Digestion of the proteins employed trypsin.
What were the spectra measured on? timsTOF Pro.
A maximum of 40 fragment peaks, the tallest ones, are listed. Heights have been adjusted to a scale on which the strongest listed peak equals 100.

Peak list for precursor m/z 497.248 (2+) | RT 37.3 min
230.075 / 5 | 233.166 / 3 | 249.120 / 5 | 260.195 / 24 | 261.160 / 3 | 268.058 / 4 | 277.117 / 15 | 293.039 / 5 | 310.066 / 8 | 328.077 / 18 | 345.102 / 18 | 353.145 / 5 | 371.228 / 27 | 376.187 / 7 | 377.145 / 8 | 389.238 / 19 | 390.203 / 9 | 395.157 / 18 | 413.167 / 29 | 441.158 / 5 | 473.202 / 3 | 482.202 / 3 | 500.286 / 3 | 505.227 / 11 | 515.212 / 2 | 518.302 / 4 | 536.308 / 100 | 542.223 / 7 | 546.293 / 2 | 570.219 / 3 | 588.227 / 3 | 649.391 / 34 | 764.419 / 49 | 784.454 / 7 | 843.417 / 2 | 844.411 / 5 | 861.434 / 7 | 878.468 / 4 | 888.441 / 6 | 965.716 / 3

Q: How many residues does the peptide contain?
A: 8 residues.

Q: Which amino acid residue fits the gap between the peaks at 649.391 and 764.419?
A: Spacing 115.028 -> aspartate (D), residue mass 115.027.

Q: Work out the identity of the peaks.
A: 260.195 y2, 389.238 y3, 536.308 y4, 649.391 y5, 764.419 y6, 878.468 y7, 230.075 b2, 345.102 b3, 371.228 y3-H2O, 518.302 y4-H2O, 861.434 y7-NH3, 328.077 b3-NH3, 441.158 b4-NH3, 588.227 b5-NH3, 233.166 int. LF-CO, 249.120 int. FE-CO, 261.160 int. LF, 277.117 int. FE, 376.187 int. DLF, 390.203 int. LFE, 505.227 int. DLFE

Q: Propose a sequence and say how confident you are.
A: DNDLFELK
Assignment confidence: confident, 99%

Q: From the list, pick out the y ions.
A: y2, y3, y4, y5, y6 and y7.